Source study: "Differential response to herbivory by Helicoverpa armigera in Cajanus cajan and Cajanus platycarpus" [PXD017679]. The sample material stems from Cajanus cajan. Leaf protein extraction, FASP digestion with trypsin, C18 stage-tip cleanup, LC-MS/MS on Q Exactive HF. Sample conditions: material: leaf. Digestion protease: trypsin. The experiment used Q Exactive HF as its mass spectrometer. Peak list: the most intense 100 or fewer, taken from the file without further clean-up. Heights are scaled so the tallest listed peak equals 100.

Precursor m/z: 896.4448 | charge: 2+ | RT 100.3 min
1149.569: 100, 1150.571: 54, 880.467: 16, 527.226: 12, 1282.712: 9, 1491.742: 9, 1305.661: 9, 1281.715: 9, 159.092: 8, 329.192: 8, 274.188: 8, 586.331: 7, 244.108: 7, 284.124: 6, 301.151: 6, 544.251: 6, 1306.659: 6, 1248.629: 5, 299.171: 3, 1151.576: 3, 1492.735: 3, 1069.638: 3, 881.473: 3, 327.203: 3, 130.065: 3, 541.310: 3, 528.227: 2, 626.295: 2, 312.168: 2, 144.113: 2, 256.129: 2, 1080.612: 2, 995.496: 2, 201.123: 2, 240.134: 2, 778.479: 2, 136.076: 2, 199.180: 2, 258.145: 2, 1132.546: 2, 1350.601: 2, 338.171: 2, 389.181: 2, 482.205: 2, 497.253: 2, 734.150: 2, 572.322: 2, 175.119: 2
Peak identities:
ion	m/z
y1	175.119
y3	329.192
y6	586.331
y8	880.467
y9	995.496
y11	1149.569
y12	1248.629
y13	1305.661
y14	1491.742
b2	301.151
b4	544.251
b12	1350.601
y3-NH3	312.168
y11-NH3	1132.546
b2-NH3	284.124
b4-NH3	527.226
b5-NH3	626.295
a1	144.113
SL internal	201.123
GSL-H2O internal	240.134
WG internal	244.108
GSL internal	258.145
W immonium	159.092
b4-NH3 iso1	528.227
y8 iso1	881.473
y11 iso1	1150.571
y11 iso2	1151.576
y13 iso1	1306.659
y14 iso1	1492.735
Proposed sequence: K(carb)EWGVPGDFFGSLPGR - 70%; or (carb)-KEWGVPGDFFGSLPGR - 20%
From protein: Peroxiredoxin Q, chloroplastic (KK1_004085, A0A151SSQ1) | Protein positions: 163-178 | Organism: Cajanus cajan | Neutral mass: 1790.875 Da